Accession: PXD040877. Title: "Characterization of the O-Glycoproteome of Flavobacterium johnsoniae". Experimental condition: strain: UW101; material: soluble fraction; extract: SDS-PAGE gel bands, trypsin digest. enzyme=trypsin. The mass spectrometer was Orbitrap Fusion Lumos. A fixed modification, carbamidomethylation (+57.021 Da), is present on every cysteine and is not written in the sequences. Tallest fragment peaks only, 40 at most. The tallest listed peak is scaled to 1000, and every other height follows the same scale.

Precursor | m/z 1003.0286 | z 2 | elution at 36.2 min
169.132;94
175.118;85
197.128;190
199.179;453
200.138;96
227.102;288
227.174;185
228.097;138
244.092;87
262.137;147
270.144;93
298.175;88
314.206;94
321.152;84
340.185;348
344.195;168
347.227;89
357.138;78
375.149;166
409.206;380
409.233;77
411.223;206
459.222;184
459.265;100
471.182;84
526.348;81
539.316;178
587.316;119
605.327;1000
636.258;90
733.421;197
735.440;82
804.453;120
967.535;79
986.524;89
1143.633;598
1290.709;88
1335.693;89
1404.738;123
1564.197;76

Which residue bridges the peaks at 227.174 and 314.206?
A difference of 87.032 is observed; it matches serine (S), residue mass 87.032.

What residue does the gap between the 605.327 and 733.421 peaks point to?
Subtraction gives 128.094, which matches the residue mass of lysine (K) (128.095).

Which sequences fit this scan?
LISSAENFPEIAKPVFDK (0.99)

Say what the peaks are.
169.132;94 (PV-CO internal)
175.118;85 (?)
197.128;190 (PV internal)
199.179;453 (a2)
200.138;96 (AK internal)
227.102;288 (PE internal)
227.174;185 (b2)
228.097;138 (?)
244.092;87 (EN internal)
262.137;147 (y2)
270.144;93 (?)
298.175;88 (?)
314.206;94 (b3)
321.152;84 (?)
340.185;348 (PEI internal)
344.195;168 (PVF internal)
347.227;89 (?)
357.138;78 (?)
375.149;166 (SSAE internal)
409.206;380 (y3)
409.233;77 (?)
411.223;206 (PEIA internal)
459.222;184 (PVFD internal)
459.265;100 (?)
471.182;84 (?)
526.348;81 (?)
539.316;178 (PEIAK internal)
587.316;119 (y5-H2O)
605.327;1000 (y5)
636.258;90 (?)
733.421;197 (y6)
735.440;82 (?)
804.453;120 (y7)
967.535;79 (?)
986.524;89 (?)
1143.633;598 (y10)
1290.709;88 (y11)
1335.693;89 (?)
1404.738;123 (y12)
1564.197;76 (?)

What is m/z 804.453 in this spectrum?
The ion y7 accounts for m/z 804.453: the last 7 residues (AKPVFDK), charge 1+.

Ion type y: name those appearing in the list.
y2, y3, y5, y6, y7, y10, y11 and y12.